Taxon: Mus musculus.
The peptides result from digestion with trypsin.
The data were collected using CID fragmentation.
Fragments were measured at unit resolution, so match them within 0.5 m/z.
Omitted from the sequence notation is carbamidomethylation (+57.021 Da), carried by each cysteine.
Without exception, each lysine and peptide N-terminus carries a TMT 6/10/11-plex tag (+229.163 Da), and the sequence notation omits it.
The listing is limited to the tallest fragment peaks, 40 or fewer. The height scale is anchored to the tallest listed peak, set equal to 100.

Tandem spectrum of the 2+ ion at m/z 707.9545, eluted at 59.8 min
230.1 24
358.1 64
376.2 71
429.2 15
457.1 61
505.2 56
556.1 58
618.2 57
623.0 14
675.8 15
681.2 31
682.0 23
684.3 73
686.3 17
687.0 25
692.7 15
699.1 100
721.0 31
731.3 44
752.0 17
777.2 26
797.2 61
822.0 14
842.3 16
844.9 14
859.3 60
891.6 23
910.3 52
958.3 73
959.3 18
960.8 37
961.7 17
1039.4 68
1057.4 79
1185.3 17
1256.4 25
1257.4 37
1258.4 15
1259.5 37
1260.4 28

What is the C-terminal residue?
K, lysine.

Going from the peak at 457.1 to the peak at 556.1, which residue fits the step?
The step is 99.0; valine (V) has residue mass 99.1 and matches it.

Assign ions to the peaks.
b1 or y1-18 = 358.1, y1 = 376.2, a2 = 429.2, b2 = 457.1, y2 = 505.2, b3 = 556.1, y3 = 618.2, b4 = 684.3, prec-18^2+ = 699.1, y4 = 731.3, b5 = 797.2, y5-17 = 842.3, y5 = 859.3, b6 = 910.3, y6 = 958.3, y6 M+1 = 959.3, b7 = 1039.4, y7 = 1057.4

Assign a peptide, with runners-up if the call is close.
QVVQLIEK (high, 99%)

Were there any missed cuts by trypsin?
No missed sites.